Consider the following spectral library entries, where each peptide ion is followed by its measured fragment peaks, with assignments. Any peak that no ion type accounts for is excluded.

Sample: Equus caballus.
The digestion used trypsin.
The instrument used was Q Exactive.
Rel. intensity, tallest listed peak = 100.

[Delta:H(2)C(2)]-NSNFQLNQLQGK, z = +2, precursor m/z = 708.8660
101.072 : 21.4 [Imm-Q]
113.071 : 21.4 [a1]
120.081 : 70.1 [Imm-F]
129.103 : 100.0 [y1-H2O]
130.087 : 16.4 [y1-NH3]
141.066 : 13.9 [b1]
147.113 : 23.3 [y1]
186.124 : 10.7 [y2-H2O]
200.103 : 19.2 [a2]
204.135 : 38.2 [y2]
210.088 : 18.1 [b2-H2O]
228.098 : 18.4 [b2]
314.183 : 11.4 [y3-H2O]
315.166 : 16.5 [y3-NH3]
324.131 : 11.2 [b3-H2O]
325.114 : 14.4 [b3-NH3]
332.193 : 19.5 [y3]
342.142 : 15.1 [b3]
356.193 : 15.9 [QLN internal]
445.277 : 18.3 [y4]
489.211 : 14.8 [b4]
687.379 : 13.9 [y6]
800.464 : 12.9 [y7]
How sure: 0.90